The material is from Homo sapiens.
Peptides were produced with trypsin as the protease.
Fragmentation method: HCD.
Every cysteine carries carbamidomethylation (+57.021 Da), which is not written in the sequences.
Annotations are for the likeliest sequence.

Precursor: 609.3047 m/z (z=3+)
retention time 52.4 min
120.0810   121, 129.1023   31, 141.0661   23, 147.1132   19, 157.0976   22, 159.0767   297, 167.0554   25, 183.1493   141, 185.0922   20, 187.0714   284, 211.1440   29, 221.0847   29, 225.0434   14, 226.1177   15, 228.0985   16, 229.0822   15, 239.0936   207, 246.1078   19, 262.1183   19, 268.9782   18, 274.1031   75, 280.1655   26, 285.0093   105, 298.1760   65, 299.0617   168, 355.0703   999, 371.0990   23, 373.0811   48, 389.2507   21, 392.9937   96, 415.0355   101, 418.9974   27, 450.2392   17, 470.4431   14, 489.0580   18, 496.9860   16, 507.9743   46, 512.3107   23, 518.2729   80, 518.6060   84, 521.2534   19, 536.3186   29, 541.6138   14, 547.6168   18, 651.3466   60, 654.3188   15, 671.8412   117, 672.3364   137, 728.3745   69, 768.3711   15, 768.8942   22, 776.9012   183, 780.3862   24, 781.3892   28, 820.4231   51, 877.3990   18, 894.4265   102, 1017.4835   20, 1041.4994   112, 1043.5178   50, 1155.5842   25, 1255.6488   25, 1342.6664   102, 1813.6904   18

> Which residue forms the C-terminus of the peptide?
The residue is lysine (K).

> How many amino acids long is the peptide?
It has 16 residues.

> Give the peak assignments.
ion	m/z
immonium F	120.0810
y1-H2O	129.1023
y1	147.1132
a2	159.0767
b2	187.0714
a3	246.1078
b3	274.1031
int(SPI-H2O)	280.1655
int(SPI)	298.1760
y3	389.2507
int(PISTL)	512.3107
y13^3	518.2729
y13^3 M+1	518.6060
y8^2	521.2534
y4	536.3186
y5	651.3466
b7-H2O	654.3188
y11^2	671.8412
y12^2	728.3745
b8-NH3	768.3711
y13^2	776.9012
y6	780.3862
y14^2	820.4231
y7-NH3	877.3990
y7	894.4265
y8	1041.4994
y10	1255.6488
y11	1342.6664

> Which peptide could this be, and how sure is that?
N(deam)ASPISTLFNEDFNKK (very high, 99%)